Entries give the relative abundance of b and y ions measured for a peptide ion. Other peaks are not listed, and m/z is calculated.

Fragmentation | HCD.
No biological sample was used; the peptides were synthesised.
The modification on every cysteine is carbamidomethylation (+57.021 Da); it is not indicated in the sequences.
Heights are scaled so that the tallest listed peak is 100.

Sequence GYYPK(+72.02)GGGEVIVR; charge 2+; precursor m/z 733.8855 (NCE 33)
175.12 9 y1+
221.09 11 b2+
274.19 3 y2+
384.16 3 b3+
387.27 2 y3+
486.34 3 y4+
493.79 8 y9++
542.31 100 y10++
623.84 13 y11++
672.40 3 y6+
729.43 8 y7+
786.45 67 y8+
852.39 5 b8+
986.56 23 y9+
1083.62 90 y10+
1246.68 2 y11+

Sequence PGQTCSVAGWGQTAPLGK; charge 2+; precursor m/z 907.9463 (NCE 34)
147.11 7 y1+
155.08 5 b2+
204.13 34 y2+
283.14 38 b3+
317.22 9 y3+
384.19 10 b4+
414.27 100 y4+
485.31 18 y5+
544.22 6 b5+
586.36 10 y6+
631.25 5 b6+
714.41 2 y7+
730.32 8 b7+
771.44 18 y8+
801.36 9 b8+
858.38 4 b9+
957.52 6 y9+
1014.54 21 y10+
1044.46 5 b10+
1085.57 26 y11+
1101.48 3 b11+
1184.64 8 y12+
1229.54 3 b12+
1271.67 10 y13+
1401.62 3 b14+
1431.70 8 y14+
1532.75 5 y15+

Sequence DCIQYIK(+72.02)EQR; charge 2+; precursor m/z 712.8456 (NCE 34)
175.12 100 y1+
303.18 31 y2+
432.22 21 y3+
632.34 55 y4+
745.42 39 y5+
908.48 73 y6+
1036.54 53 y7+

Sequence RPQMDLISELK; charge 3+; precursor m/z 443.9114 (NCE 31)
147.11 25 y1+
191.61 5 b3++
238.64 1 y4++
254.16 44 b2+
260.20 44 y2+
295.18 5 y5++
314.65 8 b5++
351.72 1 y6++
371.19 4 b6++
382.22 47 b3+
389.24 5 y3+
427.73 1 b7++
471.25 1 b8++
476.27 100 y4+
513.26 9 b4+
538.79 1 y9++
589.36 59 y5+
592.31 2 b10++
628.29 92 b5+
702.44 14 y6+
741.37 57 b6+
817.47 10 y7+
854.46 2 b7+
941.49 1 b8+
948.51 1 y8+
1070.53 1 b9+